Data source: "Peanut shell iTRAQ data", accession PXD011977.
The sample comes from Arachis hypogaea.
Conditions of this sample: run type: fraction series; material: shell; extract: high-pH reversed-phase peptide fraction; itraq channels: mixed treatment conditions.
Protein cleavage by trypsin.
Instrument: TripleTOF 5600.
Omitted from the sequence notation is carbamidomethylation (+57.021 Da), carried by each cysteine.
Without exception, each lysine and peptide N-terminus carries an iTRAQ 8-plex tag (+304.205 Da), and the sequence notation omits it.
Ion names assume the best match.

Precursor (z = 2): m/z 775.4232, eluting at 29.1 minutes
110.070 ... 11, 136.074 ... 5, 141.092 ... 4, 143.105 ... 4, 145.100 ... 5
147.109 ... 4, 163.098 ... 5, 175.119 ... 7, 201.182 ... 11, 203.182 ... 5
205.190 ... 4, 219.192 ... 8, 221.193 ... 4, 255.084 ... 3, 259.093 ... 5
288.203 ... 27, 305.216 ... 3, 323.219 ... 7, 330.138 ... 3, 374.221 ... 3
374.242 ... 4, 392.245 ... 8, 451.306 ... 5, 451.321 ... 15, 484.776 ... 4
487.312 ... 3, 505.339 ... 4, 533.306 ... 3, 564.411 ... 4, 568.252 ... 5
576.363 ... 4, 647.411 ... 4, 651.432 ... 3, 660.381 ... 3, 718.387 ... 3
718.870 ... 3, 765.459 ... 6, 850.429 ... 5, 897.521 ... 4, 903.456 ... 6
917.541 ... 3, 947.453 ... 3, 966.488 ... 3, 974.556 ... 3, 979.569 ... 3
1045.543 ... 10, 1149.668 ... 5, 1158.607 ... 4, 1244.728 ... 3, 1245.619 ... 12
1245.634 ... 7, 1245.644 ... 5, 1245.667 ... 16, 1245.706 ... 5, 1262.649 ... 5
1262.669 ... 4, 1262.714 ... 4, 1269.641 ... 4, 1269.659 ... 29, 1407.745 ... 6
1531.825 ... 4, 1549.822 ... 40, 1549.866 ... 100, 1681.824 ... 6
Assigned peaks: y1 +R (175.119); y2 +L (288.203); y8 (903.456); y10 +AA (1045.543); y11 +I (1158.607); b1 +S (392.245); b3 +IA (576.363); b4 +A (647.411); b7 +GVN (917.541); b10 +VMD (1262.669); b2-H2O (487.312); b10-NH3 (1245.644); precursor (1549.866)
Possible sequences:
  SIAAGVNVMDLR [very strong]
Chemical formula: C59[13C]7H116N19[15N]O20S; Explained intensity: 36%; Precursor neutral mass: 1548.832 Da; Residues the ladder does not order: G5-N7, V8-D10